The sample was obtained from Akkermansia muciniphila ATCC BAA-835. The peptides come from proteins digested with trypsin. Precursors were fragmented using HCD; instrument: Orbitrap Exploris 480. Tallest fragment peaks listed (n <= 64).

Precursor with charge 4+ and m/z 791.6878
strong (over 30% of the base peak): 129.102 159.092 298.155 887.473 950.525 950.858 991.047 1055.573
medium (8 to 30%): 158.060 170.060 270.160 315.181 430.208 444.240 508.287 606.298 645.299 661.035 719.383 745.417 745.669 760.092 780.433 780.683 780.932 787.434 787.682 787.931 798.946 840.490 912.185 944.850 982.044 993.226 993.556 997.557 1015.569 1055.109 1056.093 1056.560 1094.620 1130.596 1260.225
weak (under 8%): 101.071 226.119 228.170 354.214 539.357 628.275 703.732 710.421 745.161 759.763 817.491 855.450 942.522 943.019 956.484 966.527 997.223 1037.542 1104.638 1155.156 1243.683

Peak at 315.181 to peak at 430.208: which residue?
Gap of 115.027 observed, consistent with residue mass 115.027 for aspartate (D).

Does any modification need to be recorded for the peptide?
None.

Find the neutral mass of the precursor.
Result 3162.722 Da; calc: (m/z − 1.00728) × 4.

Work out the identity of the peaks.
606.30: y(5), 719.38: y(6), 887.47: y(8), 444.24: y(8)++, 1015.57: y(9), 508.29: y(9)++, 1130.60: y(10), 1243.68: y(11), 798.95: y(14)++, 942.52: y(17)++, 991.05: y(18)++, 661.04: y(18)+++, 1055.11: y(19)++, 703.73: y(19)+++, 1104.64: y(20)++, 1155.16: y(21)++, 1260.23: y(23)++, 840.49: y(23)+++, 912.19: y(25)+++, 950.53: y(26)+++, 993.23: y(27)+++, 315.18: b(2), 430.21: b(3), 645.30: b(5), 956.48: b(8), 759.76: b(20)+++, 997.22: b(27)+++, 982.04: y(18)-H2O++, 298.16: b(2)-NH3, 628.28: b(5)-NH3, 1037.54: b(9)-H2O, 787.43: precursor-NH3++++, 226.12: internal QP, 228.17: internal VK, 354.21: internal PQK, 539.36: internal PLTVK, 710.42: internal PQKLDK, 101.07: Imm-Q, 159.09: Imm-W, 760.09: b(20)+++ 13C, 787.68: precursor-NH3++++ 13C, 787.93: precursor-NH3++++ 13C2, 943.02: y(17)++ 13C, 950.86: y(26)+++ 13C, 993.56: y(27)+++ 13C, 997.56: b(27)+++ 13C

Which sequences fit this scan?
WKDSQPLTVKPSSLPQKLDKPALGPNYR (prob. 99%)

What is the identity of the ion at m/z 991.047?
You are looking at y(18)++ at m/z 991.047, which corresponds to the last 18 residues (PSSLPQKLDKPALGPNYR), charge 2+.

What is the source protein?
Beta-hexosaminidase Amuc_2136 (Amuc_2136, B2UPR7), residues 599 to 626.

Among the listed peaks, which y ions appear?
y5, y6, y8, y9, y10, y11, y14, y17, y18, y19, y20, y21, y23, y25, y26 and y27.

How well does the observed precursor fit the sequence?
The calculated m/z is 791.6870, so the error is +1.0 ppm.